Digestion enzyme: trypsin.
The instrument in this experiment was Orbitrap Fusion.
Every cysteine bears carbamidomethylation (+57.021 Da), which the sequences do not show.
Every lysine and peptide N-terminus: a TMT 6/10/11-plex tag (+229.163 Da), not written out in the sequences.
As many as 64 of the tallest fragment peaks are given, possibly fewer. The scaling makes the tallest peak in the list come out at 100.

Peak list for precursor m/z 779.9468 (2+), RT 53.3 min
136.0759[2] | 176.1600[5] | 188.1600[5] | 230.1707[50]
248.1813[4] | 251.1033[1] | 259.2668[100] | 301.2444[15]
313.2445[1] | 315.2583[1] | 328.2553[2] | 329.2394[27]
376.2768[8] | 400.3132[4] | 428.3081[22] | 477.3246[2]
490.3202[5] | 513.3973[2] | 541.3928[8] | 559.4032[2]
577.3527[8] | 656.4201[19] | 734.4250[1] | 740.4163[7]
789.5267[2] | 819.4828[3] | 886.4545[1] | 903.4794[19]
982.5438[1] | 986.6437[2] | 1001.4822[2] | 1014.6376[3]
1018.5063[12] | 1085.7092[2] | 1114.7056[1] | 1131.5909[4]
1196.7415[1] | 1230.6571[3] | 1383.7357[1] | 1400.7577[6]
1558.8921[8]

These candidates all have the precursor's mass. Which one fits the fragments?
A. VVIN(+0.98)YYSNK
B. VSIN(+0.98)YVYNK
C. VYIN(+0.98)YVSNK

Option A: VVIN(+0.98)YYSNK. Matching the b and y ions to the spectrum gives 14 for A, 4 for B and 6 for C.

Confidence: 99%
Peak identities: y1 376.2768, y2 490.3202, y3 577.3527, y4 740.4163, y5 903.4794, y6 1018.5063, y7 1131.5909, y8 1230.6571, b1 329.2394, b2 428.3081, b3 541.3928, b4 656.4201, b5 819.4828, b6 982.5438, y5-NH3 886.4545, y6-NH3 1001.4822, a1 301.2444, a2 400.3132, a3 513.3973, parent 1558.8921, YS internal 251.1033, immonium Y 136.0759, intact tag 230.1707